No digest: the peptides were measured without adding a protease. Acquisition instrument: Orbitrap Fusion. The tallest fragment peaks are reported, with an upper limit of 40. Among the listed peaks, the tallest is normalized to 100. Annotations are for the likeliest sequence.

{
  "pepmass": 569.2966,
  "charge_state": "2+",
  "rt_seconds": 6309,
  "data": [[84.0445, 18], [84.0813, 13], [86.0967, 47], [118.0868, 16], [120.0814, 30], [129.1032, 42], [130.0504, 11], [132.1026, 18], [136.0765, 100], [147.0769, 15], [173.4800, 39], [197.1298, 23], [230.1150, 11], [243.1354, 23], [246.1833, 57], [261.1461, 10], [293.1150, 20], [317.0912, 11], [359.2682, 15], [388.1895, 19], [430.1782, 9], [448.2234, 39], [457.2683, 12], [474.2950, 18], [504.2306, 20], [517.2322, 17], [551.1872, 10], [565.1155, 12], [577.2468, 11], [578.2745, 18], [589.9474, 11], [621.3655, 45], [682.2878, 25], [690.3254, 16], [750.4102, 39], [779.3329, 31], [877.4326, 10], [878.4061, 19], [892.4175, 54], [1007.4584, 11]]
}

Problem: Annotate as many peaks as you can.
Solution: 84.0445 -> a1, 84.0813 -> immonium K-17, 86.0967 -> immonium L/I, 118.0868 -> y1, 120.0814 -> immonium F, 136.0765 -> immonium Y, 197.1298 -> a2, 246.1833 -> y2, 293.1150 -> YE internal, 359.2682 -> y3, 388.1895 -> b3, 457.2683 -> y4-17, 474.2950 -> y4, 517.2322 -> b4, 621.3655 -> y5, 750.4102 -> y6, 779.3329 -> b6, 892.4175 -> b7

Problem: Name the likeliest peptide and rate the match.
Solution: [-17.0265]-QLYEFDIKV (near certain, 99%)